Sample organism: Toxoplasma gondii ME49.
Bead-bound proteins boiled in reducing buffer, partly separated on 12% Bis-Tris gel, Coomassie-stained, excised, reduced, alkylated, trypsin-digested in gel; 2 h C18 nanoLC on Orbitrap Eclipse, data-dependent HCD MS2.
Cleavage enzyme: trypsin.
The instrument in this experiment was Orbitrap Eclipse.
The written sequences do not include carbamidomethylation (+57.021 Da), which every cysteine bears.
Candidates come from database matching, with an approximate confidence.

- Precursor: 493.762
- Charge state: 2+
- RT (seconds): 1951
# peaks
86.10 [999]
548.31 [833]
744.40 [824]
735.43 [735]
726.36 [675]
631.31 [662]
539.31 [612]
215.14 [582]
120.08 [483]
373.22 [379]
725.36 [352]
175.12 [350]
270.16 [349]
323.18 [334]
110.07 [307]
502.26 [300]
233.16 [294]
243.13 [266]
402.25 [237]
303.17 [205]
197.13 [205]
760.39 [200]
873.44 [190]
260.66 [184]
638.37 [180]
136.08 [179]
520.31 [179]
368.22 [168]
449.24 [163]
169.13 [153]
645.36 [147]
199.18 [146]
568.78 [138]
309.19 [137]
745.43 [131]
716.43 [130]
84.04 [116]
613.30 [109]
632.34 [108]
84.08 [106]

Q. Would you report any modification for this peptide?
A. No, there is none to report.

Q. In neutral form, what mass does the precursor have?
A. 985.509 Da, found by subtracting 1.00728 from the m/z and multiplying the difference by 2.

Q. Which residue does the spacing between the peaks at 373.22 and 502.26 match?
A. The two peaks differ by 129.04; this matches glutamate (E), residue mass 129.04.

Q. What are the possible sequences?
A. ELLEEPTR - confident

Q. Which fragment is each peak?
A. immonium E-H2O 84.04, immonium L/I 86.10, y1+ 175.12, a2+ 215.14, b2+ 243.13, y3+ 373.22, y4+ 502.26, y5-H2O+ 613.30, y5+ 631.31